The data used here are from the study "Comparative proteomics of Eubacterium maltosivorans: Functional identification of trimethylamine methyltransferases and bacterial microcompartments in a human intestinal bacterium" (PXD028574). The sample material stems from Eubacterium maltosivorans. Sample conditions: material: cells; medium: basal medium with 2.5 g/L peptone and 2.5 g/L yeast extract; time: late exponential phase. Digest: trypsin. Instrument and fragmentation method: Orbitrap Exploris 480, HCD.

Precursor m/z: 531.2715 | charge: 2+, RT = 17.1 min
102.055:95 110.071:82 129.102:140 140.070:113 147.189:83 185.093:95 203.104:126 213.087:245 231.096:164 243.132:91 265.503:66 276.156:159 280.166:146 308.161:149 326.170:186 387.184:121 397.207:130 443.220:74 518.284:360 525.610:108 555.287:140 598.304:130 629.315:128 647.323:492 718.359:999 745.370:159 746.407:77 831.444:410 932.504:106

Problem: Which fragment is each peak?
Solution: y2 at 276.16, y4 at 518.28, y5 at 647.32, y6 at 718.36, y7 at 831.44, y8 at 932.50, b2 at 231.10, y1-H2O at 129.10, y3-H2O at 387.18, y5-H2O at 629.32, b2-H2O at 213.09, b3-H2O at 326.17, b4-H2O at 397.21, a1 at 102.06, a2 at 203.10, int EL at 243.13

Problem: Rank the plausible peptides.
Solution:
1. ETLAELEEK (near certain)